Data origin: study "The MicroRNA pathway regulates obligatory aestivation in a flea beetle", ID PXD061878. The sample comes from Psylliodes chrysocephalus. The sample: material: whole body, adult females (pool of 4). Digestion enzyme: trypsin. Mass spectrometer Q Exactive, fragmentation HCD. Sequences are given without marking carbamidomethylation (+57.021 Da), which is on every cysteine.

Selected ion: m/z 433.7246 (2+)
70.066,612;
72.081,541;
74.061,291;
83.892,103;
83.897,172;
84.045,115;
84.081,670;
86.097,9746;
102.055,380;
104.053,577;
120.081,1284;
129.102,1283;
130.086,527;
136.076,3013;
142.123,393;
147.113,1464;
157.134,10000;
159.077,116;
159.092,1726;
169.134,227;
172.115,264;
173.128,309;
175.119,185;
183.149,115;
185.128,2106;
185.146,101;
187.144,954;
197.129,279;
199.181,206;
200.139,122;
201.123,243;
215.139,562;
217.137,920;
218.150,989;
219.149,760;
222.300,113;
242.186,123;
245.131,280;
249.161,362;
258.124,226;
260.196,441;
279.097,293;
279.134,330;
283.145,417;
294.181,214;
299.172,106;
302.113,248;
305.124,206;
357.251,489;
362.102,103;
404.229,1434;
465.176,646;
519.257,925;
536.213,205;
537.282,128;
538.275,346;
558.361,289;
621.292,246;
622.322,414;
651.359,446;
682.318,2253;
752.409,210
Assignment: ALYDWAK
ID confidence: 99%
PTMs: none
Precursor mass error: +1.4 ppm
Matched intensity: 72%
Bond coverage: 5 of 6
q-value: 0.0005
Protein match: GCS light chain (PSYICH_LOCUS11870, A0A9P0D6B0)
Location: 169-175
Fragment matches:
- y1 +K, 147.113
- y2 +A, 218.150
- y3 +W, 404.229
- y4 +D, 519.257
- y5 +Y, 682.318
- b2 +AL, 185.128
- y1-H2O, 129.102
- y1-NH3, 130.086
- y2-H2O, 200.139
- y2-NH3, 201.123
- a2, 157.134
- internal WA, 258.124
- internal YD, 279.097
- internal DW, 302.113
- internal YDW, 465.176
- internal YDWA, 536.213
- K-NH3 immonium, 84.081
- L/I immonium, 86.097
- Y immonium, 136.076
- W immonium, 159.092